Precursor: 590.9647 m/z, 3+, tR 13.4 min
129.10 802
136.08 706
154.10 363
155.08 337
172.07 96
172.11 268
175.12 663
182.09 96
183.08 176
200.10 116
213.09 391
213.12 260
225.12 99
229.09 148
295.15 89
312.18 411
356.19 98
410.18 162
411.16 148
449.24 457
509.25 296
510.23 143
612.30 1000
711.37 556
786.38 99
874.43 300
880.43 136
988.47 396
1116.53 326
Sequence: QAGGNVKQNYVYHHR - 99%
PTMs: none; Elemental formula: C77H115N27O22; Calculated monoisotopic mass: 1769.8710 Da; Mass error: +0.7 ppm; Backbone bonds with an ion: 9 of 14; Protein: Dyp-type peroxidase C-terminal domain-containing protein (DPMN_065845, A0A9D4BSD4); Taxon: Dreissena polymorpha; Measured neutral mass: 1769.872 Da
Assignments:
* 136.08 = imm(Y)
* 172.07 = internal-GN
* 172.11 = a2
* 175.12 = y1
* 182.09 = b2-H2O
* 183.08 = b2-NH3
* 200.10 = b2
* 225.12 = y3^2+
* 229.09 = internal-GGN
* 295.15 = y2-NH3
* 312.18 = y2
* 356.19 = y5^2+
* 410.18 = b5-H2O
* 411.16 = b5-NH3
* 449.24 = y3
* 509.25 = b6-H2O
* 510.23 = b6-NH3
* 612.30 = y4
* 711.37 = y5
* 874.43 = y6
* 880.43 = b9-NH3
* 988.47 = y7
* 1116.53 = y8

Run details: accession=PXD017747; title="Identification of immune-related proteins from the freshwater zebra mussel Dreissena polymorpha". Material from Dreissena polymorpha was analysed. The proteins were cleaved with trypsin. Instrument used: Q Exactive HF.